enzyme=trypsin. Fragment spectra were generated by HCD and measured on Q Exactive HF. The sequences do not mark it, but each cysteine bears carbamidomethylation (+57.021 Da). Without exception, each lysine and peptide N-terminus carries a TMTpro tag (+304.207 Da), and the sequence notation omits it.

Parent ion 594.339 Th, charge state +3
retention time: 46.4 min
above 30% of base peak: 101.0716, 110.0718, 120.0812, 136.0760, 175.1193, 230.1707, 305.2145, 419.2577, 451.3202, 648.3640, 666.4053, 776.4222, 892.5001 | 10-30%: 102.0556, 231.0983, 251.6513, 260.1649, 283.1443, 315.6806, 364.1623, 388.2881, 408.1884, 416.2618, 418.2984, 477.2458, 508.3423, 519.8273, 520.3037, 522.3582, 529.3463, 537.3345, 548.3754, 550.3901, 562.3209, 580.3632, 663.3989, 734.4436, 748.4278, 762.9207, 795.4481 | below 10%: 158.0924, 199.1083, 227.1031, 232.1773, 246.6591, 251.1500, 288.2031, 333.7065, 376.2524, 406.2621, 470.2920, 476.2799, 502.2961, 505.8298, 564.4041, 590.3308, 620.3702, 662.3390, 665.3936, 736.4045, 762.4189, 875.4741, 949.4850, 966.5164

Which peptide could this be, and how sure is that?
NTQQIPEHLLQR (prob. 0.99)

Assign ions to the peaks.
- 892.5001: y7
- 110.0718: imm. H
- 101.0716: imm. Q
- 305.2145: whole tag
- 648.3640: b3
- 776.4222: b4
- 175.1193: y1
- 419.2577: b1
- 666.4053: y5
- 520.3037: b2
- 102.0556: imm. E
- 529.3463: y4
- 364.1623: int(PEH)
- 748.4278: a4
- 416.2618: y3
- 795.4481: y6
- 477.2458: int(IPEH)
- 590.3308: int(PEHLL)
- 333.7065: y5++
- 620.3702: a3
- 502.2961: b2-H2O
- 875.4741: y7-NH3
- 158.0924: y1-NH3

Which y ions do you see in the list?
y1, y3, y4, y5, y6 and y7.

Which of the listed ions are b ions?
b1, b2, b3 and b4.

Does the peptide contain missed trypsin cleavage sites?
No, none.